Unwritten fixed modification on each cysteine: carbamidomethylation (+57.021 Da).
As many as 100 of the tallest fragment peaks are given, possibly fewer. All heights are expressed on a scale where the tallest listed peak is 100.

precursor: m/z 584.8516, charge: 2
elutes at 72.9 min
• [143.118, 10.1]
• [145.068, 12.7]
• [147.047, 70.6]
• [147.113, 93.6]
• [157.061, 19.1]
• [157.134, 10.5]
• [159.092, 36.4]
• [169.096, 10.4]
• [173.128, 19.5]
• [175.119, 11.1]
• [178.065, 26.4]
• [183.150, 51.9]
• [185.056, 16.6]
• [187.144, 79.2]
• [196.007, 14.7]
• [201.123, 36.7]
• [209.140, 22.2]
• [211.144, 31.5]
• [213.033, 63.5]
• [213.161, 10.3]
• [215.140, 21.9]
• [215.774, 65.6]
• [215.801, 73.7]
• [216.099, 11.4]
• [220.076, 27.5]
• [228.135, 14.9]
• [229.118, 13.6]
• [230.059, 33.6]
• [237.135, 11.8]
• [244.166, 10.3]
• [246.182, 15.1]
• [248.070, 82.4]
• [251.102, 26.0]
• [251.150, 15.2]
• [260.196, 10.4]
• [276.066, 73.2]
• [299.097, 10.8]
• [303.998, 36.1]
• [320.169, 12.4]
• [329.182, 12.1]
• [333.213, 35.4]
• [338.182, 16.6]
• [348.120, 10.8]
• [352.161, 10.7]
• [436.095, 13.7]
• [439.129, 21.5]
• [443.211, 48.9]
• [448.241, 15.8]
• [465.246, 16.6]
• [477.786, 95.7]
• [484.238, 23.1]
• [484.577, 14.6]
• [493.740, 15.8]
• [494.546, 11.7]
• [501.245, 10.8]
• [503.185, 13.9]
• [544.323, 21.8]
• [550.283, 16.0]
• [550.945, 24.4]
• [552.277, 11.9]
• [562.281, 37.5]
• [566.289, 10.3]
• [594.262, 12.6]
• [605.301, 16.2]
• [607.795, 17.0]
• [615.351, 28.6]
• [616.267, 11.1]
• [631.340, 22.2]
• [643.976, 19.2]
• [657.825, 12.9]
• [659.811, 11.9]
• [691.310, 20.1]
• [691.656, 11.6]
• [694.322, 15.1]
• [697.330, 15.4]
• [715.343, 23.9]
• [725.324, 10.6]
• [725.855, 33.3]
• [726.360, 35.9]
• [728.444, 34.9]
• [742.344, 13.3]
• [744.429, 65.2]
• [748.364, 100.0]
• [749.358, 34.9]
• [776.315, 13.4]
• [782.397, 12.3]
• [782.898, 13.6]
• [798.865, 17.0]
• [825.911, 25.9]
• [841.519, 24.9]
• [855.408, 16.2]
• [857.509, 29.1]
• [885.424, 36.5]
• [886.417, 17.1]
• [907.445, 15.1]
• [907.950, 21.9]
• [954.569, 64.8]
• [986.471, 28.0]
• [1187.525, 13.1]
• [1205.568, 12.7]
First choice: TLPLLENQIK - 99%
PTMs: none
Formula: C53H93N13O16
Calculated monoisotopic mass: 1167.6863 Da
Precursor mass error: +2.0 ppm
Explained intensity: 18%
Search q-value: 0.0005
Species: Bos taurus
Order not shown by the fragments: T1-L2, E6-Q8
Assigned peaks: 147.11 -> y1, 187.14 -> a2, 215.14 -> b2, 260.20 -> y2, 477.79 -> y8++, 631.34 -> y5, 744.43 -> y6, 857.51 -> y7, 954.57 -> y8
Looks chimeric with: SCCDYSLHVDITHWNDSVK (4+, m/z 584.76): 246.18 -> y2, 248.07 -> b2, 333.21 -> y3, 448.24 -> y4, 562.28 -> y5, 748.36 -> y6, 885.42 -> y7, 986.47 -> y8

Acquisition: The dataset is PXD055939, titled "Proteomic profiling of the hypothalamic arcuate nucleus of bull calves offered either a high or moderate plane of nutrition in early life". Species sampled: Bos taurus. The sample: material: hypothalamic arcuate nucleus. Protease used: trypsin. Peptides were fragmented with HCD and the spectra were recorded on Q Exactive HF.